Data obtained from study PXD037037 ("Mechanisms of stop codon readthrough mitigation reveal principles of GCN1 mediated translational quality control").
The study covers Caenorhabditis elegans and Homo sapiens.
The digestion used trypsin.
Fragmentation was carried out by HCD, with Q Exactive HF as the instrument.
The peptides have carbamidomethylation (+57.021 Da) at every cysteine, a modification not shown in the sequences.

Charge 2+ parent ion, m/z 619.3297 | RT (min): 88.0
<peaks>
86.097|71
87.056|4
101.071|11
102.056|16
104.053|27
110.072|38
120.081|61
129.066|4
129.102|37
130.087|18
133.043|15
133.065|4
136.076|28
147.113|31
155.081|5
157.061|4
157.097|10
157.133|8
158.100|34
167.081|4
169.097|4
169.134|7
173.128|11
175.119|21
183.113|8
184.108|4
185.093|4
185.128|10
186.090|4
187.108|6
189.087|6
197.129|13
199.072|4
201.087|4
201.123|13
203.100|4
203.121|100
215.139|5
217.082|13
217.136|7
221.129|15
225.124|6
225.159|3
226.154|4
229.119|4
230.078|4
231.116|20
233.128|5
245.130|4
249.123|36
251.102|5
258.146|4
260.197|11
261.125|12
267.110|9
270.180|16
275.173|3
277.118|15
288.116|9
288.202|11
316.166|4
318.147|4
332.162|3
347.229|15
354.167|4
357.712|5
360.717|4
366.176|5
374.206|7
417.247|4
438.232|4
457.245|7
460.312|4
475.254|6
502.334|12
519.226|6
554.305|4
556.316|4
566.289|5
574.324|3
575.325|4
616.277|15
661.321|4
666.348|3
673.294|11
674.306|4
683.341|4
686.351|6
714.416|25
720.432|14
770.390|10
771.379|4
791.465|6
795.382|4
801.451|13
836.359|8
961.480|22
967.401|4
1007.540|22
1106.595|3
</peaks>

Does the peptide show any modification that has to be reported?
The answer is no.

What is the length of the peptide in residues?
The peptide is 11 residues long.

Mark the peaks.
y1 +K	147.113
y3 +TV	347.229
y4 +I	460.312
y6 +PY	720.432
y6(2+)	360.717
y7 +A	791.465
y9 +SE	1007.540
y10 +V	1106.595
b2 +MV	231.116
b3 +S	318.147
y1-H2O	129.102
y1-NH3	130.087
a2	203.121
SEA internal	288.116
APY internal	332.162
PYI internal	374.206
PYIT internal	475.254
PYITV internal	574.324
immonium L/I	86.097
immonium E	102.056
immonium M	104.053
immonium Y	136.076

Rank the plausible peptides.
MVSEAPYITVK
Confidence: 99%
Other candidates: none